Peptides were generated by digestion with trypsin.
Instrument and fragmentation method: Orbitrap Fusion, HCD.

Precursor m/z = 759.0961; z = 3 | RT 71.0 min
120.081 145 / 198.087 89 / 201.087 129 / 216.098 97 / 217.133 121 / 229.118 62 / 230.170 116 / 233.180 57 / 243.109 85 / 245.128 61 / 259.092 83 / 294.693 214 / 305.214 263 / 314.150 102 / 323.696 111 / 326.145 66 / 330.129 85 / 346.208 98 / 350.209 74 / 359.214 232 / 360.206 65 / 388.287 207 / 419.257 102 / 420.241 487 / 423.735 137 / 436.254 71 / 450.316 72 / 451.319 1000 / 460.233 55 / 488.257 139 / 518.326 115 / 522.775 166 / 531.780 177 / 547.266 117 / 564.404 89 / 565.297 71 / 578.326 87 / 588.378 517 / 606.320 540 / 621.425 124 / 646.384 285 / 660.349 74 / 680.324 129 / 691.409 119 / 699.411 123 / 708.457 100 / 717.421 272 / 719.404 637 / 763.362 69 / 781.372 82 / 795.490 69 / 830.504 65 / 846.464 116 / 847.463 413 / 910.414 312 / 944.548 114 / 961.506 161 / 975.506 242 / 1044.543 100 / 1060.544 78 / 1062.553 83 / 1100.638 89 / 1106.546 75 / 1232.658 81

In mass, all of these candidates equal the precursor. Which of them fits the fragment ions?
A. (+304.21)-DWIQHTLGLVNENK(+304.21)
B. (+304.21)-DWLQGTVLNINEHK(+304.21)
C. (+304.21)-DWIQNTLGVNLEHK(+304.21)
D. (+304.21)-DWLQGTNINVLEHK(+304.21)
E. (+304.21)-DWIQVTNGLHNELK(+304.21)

(+304.21)-DWIQNTLGVNLEHK(+304.21), labeled C. How many b and y ions match? 6 for A, 10 for B, 15 for C, 11 for D and 7 for E.

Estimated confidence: 0.99
Annotation: y1 451.319, y2 588.378, y2++ 294.693, y3 717.421, y3++ 359.214, y4 830.504, y5 944.548, y7 1100.638, b1 420.241, b2 606.320, b3 719.404, b4 847.463, b5 961.506, b6 1062.553, b8 1232.658, y3-H2O 699.411, y3-H2O++ 350.209, b6-H2O 1044.543, a2 578.326, a3 691.409, NT-H2O internal 198.087, NT internal 216.098, QN internal 243.109, tag ion 305.214
Further peaks fit a co-eluting peptide: (+304.21)-NVQAEEMVEFSSGLK(+304.21)/3 at m/z 759.41, with b2 518.326, y2 564.404, y3 621.425, b3 646.384, y4 708.457, y5 795.490, b5 846.464, b6 975.506, b7 1106.546